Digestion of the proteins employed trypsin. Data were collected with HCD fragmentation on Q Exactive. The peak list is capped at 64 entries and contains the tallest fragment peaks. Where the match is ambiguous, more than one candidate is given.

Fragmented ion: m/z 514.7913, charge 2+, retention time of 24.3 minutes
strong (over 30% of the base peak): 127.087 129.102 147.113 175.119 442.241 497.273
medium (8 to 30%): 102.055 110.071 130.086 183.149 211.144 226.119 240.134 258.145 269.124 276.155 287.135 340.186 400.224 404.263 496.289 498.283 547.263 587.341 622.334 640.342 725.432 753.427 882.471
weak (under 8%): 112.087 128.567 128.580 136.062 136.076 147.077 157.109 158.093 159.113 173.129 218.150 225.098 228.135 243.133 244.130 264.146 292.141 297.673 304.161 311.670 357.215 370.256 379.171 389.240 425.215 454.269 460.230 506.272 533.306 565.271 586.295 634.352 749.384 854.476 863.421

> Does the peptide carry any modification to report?
None.

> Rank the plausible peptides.
1) RVADPTLEK: very high

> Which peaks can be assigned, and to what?
147.11 -> y1 | 276.16 -> y2 | 389.24 -> y3 | 587.34 -> y5 | 442.24 -> b4 | 640.34 -> b6 | 753.43 -> b7 | 882.47 -> b8 | 129.10 -> y1-H2O | 130.09 -> y1-NH3 | 258.15 -> y2-H2O | 425.22 -> b4-NH3 | 622.33 -> b6-H2O | 311.67 -> b6-H2O 2+ | 725.43 -> a7 | 854.48 -> a8 | 102.06 -> Imm-E | 112.09 -> Imm-R-NH3

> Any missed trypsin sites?
1, C-terminal to R1.

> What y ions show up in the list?
y1, y2, y3 and y5.

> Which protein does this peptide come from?
Inositol 1,4,5-trisphosphate-gated calcium channel ITPR3 (ITPR3, Q14573, Homo sapiens), residues 1458 to 1466.